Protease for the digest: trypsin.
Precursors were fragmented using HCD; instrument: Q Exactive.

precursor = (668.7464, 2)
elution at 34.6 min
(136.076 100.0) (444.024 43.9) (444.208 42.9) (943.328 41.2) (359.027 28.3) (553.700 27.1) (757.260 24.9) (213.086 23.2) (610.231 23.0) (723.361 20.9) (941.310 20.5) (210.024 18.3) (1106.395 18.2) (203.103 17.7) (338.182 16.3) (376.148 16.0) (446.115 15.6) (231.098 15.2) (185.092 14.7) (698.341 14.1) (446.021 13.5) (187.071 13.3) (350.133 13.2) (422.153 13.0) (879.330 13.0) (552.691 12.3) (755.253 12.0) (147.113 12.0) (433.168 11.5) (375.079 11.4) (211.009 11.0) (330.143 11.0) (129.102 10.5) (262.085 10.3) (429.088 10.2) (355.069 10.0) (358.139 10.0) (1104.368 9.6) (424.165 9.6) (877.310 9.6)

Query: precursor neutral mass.
Result 1335.478 Da; calc: (m/z − 1.00728) × 2.

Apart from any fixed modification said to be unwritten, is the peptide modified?
Yes. Present: oxidation on M6.

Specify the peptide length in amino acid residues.
It contains 12 residues.

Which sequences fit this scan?
ETYGEM(ox)ADCCAK 99%

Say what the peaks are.
y1-18 129.102, imm. Y 136.076, y1 147.113, internal GE 187.071, a2 203.103, b2-18 213.086, b2 231.098, internal YGE 350.133, b3-18 376.148, y4 424.165, b4-18 433.168, y10(2+) 553.700, y6 610.231, y7 757.260, y9-64 879.330, y9 943.328, y10 1106.395

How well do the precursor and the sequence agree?
The mass error is +0.1 ppm, as the calculated m/z is 668.7463.

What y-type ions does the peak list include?
y1, y4, y6, y7, y9 and y10.